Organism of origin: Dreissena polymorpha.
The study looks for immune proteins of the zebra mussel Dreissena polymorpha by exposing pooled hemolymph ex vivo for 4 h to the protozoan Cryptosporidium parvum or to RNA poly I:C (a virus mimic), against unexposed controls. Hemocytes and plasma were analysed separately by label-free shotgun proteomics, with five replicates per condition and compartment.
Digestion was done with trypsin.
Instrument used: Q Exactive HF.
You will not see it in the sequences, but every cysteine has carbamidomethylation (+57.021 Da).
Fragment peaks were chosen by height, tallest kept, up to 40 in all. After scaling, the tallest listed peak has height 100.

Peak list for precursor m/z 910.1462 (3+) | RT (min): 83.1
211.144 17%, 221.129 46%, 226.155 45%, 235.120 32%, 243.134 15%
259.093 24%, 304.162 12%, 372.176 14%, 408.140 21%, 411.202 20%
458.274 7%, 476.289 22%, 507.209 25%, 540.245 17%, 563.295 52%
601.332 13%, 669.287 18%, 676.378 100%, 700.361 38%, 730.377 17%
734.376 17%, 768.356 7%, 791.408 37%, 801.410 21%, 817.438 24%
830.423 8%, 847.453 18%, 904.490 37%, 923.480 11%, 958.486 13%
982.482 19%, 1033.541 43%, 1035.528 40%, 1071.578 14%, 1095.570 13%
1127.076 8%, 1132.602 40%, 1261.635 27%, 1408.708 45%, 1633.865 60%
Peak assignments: 563.295 = y5, 676.378 = y6, 791.408 = y7, 904.490 = y8, 1033.541 = y9, 1132.602 = y10, 1261.635 = y11, 1408.708 = y12, 1633.865 = y14, 817.438 = y14 2+, 1127.076 = y19 2+, 476.289 = b4, 982.482 = b8, 1095.570 = b9, 458.274 = b4-H2O, 221.129 = a2, 211.144 = internal-LP, 226.155 = internal-PK, 243.134 = internal-EL, 408.140 = internal-DEY, 507.209 = internal-VDEY, 601.332 = internal-PKFEV, 730.377 = internal-PKFEVE
Potential peptides:
* TFKVDEYVLPKFEVELDLPSFGR (likely)
* TFKVDEYVLPKFEVEIDLPSFGR (long shot)
Precursor neutral mass: 2727.417 Da